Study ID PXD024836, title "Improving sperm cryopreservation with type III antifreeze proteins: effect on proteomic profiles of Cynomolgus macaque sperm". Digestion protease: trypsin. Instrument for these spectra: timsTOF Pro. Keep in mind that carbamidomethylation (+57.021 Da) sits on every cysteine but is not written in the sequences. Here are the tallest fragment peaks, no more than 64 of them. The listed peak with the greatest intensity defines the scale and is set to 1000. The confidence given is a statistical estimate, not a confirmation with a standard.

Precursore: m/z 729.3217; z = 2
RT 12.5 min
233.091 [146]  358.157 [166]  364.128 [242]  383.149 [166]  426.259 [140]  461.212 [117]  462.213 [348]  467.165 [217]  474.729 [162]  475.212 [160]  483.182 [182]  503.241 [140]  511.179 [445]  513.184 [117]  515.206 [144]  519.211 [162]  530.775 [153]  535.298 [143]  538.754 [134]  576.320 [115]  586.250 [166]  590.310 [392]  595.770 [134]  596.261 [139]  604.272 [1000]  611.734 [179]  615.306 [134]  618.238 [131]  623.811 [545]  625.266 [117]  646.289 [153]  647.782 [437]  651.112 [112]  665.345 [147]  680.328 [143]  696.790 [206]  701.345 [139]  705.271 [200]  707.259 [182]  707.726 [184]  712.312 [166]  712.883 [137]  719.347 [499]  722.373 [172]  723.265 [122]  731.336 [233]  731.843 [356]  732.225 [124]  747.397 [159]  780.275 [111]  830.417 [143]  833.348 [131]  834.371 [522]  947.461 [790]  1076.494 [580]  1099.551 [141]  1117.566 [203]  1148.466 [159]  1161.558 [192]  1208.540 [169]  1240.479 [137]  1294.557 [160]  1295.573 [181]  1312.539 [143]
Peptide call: YSMELDEKDEAK
Reliability: 99%
Formula: C61H96N14O25S
Explained intensity: 46%
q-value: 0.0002
Order not shown by the fragments: D9-E10, A11-K12
Fragment assignments:
- b2-H2O, 233.091
- internal-ELD, 358.157
- b3-H2O, 364.128
- y4, 462.213
- a4, 483.182
- b4, 511.179
- y9^2, 538.754
- y5, 590.310
- y10^2, 604.272
- b10-H2O^2, 611.734
- y11^2, 647.782
- y6-H2O, 701.345
- y6, 719.347
- y7, 834.371
- y8, 947.461
- y9, 1076.494
- b10, 1240.479
- y11, 1294.557